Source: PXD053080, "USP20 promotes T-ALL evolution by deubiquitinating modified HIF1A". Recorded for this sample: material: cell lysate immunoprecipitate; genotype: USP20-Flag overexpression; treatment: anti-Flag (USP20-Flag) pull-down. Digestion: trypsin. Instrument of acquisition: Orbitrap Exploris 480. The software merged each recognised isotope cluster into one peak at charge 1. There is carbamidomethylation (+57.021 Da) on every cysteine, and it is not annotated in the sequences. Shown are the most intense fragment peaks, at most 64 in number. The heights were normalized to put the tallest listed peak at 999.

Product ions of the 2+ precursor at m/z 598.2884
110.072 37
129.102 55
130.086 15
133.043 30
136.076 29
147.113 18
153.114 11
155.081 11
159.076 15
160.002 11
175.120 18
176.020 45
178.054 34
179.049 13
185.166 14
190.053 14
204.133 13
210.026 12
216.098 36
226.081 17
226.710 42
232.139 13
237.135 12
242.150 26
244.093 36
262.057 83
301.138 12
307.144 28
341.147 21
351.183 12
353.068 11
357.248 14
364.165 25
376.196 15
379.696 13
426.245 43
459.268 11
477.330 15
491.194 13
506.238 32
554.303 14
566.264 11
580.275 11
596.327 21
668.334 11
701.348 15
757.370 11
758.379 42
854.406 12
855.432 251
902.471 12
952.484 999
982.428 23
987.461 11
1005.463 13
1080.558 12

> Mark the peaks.
155.081 is int. PG; 175.120 is y1; 216.098 is a2; 226.081 is b2-H2O; 244.093 is b2; 341.147 is b3; 351.183 is y6++; 376.196 is y3; 379.696 is y7++; 701.348 is y6; 758.379 is y7; 855.432 is y8; 952.484 is y9

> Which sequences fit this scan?
1) NEPPGPIDNSR: 99%

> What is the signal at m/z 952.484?
m/z 952.484 is y9: the last 9 residues (PPGPIDNSR), charge 1+.